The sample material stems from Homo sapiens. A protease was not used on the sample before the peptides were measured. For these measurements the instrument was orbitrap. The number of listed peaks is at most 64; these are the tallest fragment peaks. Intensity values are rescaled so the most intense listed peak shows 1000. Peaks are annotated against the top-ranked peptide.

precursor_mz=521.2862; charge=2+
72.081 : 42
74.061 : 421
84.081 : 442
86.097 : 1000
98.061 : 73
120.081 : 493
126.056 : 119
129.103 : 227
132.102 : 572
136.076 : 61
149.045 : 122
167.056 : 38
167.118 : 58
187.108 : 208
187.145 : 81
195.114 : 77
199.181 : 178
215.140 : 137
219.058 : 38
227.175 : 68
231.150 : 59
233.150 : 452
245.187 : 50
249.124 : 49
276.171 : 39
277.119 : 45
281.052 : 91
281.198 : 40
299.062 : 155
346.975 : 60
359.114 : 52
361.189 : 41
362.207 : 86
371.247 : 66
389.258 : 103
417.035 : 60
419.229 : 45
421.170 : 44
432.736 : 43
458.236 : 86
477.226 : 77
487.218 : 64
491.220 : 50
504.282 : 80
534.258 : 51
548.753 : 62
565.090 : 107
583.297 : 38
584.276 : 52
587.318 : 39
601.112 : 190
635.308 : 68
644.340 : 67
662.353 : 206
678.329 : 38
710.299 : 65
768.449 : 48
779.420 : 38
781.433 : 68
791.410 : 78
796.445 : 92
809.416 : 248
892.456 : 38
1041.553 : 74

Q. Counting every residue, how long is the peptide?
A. The peptide is 9 residues long.

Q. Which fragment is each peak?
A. 132.102 y1, 233.150 y2, 276.171 b2, 389.258 b3, 504.282 b4, 662.353 b6, 809.416 b7, 215.140 y2-H2O, 362.207 y3-H2O, 419.229 y4-H2O, 635.308 y6-H2O, 371.247 b3-H2O, 587.318 b5-H2O, 644.340 b6-H2O, 791.410 b7-H2O, 892.456 b8-H2O, 249.124 internal FT, 421.170 internal DTGF, 74.061 immonium T, 84.081 immonium K-NH3, 86.097 immonium L/I, 120.081 immonium F

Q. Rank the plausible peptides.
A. KFIDTGFTL
Est. probability: 0.99

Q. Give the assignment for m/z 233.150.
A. m/z 233.150 is y2: the last 2 residues (TL), charge 1+.

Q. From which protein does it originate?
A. NEDD4-like E3 ubiquitin-protein ligase WWP2 (WWP2, O00308), residues 620 to 628.